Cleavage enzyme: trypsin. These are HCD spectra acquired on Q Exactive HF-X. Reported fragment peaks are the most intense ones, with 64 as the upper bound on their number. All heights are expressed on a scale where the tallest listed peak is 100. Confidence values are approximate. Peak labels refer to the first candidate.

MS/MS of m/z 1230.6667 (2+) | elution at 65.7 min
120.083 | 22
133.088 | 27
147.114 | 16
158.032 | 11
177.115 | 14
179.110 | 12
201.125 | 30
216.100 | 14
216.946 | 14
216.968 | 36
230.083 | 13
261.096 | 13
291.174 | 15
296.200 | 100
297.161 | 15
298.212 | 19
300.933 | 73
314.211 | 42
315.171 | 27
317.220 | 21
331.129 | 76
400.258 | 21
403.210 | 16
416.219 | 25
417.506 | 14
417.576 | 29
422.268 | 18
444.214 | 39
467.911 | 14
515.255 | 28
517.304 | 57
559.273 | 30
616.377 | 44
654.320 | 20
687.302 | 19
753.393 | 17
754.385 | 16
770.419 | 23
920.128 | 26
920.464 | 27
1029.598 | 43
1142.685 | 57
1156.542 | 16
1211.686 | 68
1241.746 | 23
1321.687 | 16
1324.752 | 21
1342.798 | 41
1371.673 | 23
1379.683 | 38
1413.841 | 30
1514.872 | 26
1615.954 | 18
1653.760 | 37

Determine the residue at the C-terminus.
The residue is lysine (K).

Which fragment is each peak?
296.200  int(TVL-H2O)
331.129  b3
1142.685  y11
517.304  y5
616.377  y6
1029.598  y10
314.211  int(TVL)
1342.798  y13
444.214  b4
1413.841  y14
515.255  b5
1514.872  y15
416.219  a4
1241.746  y12
317.220  y3
687.302  b7
1615.954  y16
147.114  y1
216.100  b2

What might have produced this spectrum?
TNDIAGDGTTTATVLTQAIVAEGLK
Confidence: 99%
Lower-ranked matches: -